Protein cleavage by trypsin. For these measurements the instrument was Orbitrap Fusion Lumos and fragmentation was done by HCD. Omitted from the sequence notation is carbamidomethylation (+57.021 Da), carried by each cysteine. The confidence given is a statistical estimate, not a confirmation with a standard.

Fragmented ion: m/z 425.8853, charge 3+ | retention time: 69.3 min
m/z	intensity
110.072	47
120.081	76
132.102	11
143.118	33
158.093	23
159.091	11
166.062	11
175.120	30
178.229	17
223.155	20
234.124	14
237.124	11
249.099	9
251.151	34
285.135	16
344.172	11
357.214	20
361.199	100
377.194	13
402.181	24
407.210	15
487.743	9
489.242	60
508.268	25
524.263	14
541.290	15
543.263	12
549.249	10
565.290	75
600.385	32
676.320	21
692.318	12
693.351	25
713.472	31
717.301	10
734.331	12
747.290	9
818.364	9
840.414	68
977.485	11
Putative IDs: {"NAIHFQGFWR": 0.99}
Modifications: none | Matched intensity: 65% | Specificity: one end was not made by the enzyme | Order not fixed by the main ion series: N1-I3
Annotation: y1 at 175.120, y2 at 361.199, y3 at 508.268, y4 at 565.290, y5 at 693.351, y6 at 840.414, y7 at 977.485, y7²⁺ at 489.242, y2-NH3 at 344.172, y5-NH3 at 676.320, a2 at 158.093, internal-IH-CO at 223.155, internal-IH at 251.151, internal-HF at 285.135, Imm-H at 110.072, Imm-F at 120.081, Imm-W at 159.091